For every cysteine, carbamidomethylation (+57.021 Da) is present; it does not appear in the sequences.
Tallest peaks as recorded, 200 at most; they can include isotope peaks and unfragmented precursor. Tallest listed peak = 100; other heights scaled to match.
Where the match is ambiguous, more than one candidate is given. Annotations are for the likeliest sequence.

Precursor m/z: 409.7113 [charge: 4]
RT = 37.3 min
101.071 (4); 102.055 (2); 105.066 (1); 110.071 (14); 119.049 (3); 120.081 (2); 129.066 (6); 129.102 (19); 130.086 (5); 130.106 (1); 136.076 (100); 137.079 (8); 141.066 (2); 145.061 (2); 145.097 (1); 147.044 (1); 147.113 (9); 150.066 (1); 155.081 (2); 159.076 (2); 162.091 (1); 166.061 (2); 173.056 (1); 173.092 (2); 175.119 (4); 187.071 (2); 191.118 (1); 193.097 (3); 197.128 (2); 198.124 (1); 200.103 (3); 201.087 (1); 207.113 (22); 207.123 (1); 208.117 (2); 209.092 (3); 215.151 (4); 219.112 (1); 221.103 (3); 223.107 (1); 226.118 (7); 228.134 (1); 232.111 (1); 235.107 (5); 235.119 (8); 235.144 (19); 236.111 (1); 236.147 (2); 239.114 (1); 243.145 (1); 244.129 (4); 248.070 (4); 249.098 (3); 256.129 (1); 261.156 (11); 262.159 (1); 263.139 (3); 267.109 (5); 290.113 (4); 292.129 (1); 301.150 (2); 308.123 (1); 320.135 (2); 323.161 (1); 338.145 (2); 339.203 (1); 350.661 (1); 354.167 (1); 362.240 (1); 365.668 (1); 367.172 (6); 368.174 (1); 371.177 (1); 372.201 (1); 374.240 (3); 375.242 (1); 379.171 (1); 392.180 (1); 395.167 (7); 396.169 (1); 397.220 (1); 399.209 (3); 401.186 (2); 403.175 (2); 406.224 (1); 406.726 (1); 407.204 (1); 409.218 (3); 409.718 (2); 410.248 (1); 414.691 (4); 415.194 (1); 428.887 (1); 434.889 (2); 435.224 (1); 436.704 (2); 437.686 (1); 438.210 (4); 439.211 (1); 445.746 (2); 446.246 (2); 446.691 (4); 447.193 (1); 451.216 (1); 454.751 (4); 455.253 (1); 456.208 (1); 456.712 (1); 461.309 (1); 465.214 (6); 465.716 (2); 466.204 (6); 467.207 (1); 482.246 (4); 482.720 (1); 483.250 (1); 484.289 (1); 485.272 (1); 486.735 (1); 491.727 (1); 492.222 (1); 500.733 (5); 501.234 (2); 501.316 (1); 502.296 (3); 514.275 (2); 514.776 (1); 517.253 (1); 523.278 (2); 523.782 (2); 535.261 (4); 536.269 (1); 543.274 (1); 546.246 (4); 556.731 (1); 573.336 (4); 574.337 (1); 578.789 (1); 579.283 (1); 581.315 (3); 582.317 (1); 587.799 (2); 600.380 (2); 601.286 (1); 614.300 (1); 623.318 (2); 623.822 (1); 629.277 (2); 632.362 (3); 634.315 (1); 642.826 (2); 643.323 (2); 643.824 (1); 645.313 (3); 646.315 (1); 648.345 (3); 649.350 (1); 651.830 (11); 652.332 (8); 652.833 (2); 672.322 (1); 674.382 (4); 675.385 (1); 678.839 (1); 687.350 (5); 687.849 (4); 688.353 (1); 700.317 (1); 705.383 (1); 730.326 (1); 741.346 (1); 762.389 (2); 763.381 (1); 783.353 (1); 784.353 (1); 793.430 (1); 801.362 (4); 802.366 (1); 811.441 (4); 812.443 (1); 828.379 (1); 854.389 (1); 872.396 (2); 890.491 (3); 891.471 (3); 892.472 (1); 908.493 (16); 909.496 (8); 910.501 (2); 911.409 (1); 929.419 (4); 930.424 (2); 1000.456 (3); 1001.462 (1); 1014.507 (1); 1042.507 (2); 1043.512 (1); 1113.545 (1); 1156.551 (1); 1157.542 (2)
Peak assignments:
y1: 147.11
y2: 261.16
y3: 374.24
y4: 502.30
y5: 573.34
y6: 674.38
y7: 811.44
y7 2+: 406.22
y8: 908.49
y8 2+: 454.75
y9 2+: 523.28
y10 2+: 587.80
y11 2+: 623.32
y12 2+: 651.83
y12 3+: 434.89
y13 2+: 687.35
b2: 263.14
y1-H2O: 129.10
y1-NH3: 130.09
y2-H2O: 243.15
y2-NH3: 244.13
y4-H2O: 484.29
y4-NH3: 485.27
y7-H2O: 793.43
y7-H2O 2+: 397.22
y8-H2O: 890.49
y8-NH3: 891.47
y8-H2O 2+: 445.75
y9-H2O 2+: 514.28
y10-NH3 2+: 579.28
y12-H2O 2+: 642.83
y12-NH3 2+: 643.32
y13-NH3 2+: 678.84
a2: 235.14
AG internal: 129.07
TA-CO internal: 145.10
TA-H2O internal: 155.08
TA internal: 173.09
AQ internal: 200.10
AE internal: 201.09
YA-CO internal: 207.11
HP-CO internal: 207.12
HT-H2O internal: 221.10
IN internal: 228.13
YA internal: 235.11
HP internal: 235.12
HT internal: 239.11
EH-H2O internal: 249.10
EH internal: 267.11
YAG internal: 292.13
TAQ internal: 301.15
AEH-H2O internal: 320.14
AEH internal: 338.15
GAEH internal: 395.17
PHTA internal: 407.20
HTAQ internal: 438.21
PHTAQ internal: 535.26
PHTAQI internal: 648.35
Imm-Q: 101.07
Imm-E: 102.06
Imm-H: 110.07
Imm-Y: 136.08
y1-H2O M+1: 130.11
Imm-Y M+1: 137.08
YA-CO internal M+1: 208.12
YA internal M+1: 236.11
a2 M+1: 236.15
y2 M+1: 262.16
y3 M+1: 375.24
GAEH internal M+1: 396.17
y7 2+ M+1: 406.73
y12 3+ M+1: 435.22
HTAQ internal M+1: 439.21
y8-H2O 2+ M+1: 446.25
y8 2+ M+1: 455.25
y9-H2O 2+ M+1: 514.78
y9 2+ M+1: 523.78
PHTAQ internal M+1: 536.27
y5 M+1: 574.34
y11 2+ M+1: 623.82
y12-NH3 2+ M+1: 643.82
PHTAQI internal M+1: 649.35
y12 2+ M+1: 652.33
y12 2+ M+2: 652.83
y6 M+1: 675.39
y13 2+ M+1: 687.85
y13 2+ M+2: 688.35
y7 M+1: 812.44
y8-NH3 M+1: 892.47
y8 M+1: 909.50
y8 M+2: 910.50
Candidate: VYAGAEHPHTAQINK
How sure: very high
Calculated monoisotopic mass: 1634.8165 Da
Mass error: -0.2 ppm
Bond coverage: 13 of 14
Order not fixed by the main ion series: V1-Y2

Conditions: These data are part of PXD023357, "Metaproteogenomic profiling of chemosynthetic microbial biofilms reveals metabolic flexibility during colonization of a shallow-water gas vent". Conditions of this sample: organism: microbial mat metagenome (Epsilon- and Gammaproteobacteria); material: filamentous microbial biofilm; setting: shallow-water marine gas vent, about 3 m depth; extract: total protein, Laemmli buffer and urea, in-gel trypsin digest; method: label-free nanoLC-MS/MS, C18, Q Exactive HF, data-dependent acquisition. Enzymatic digestion was performed using trypsin.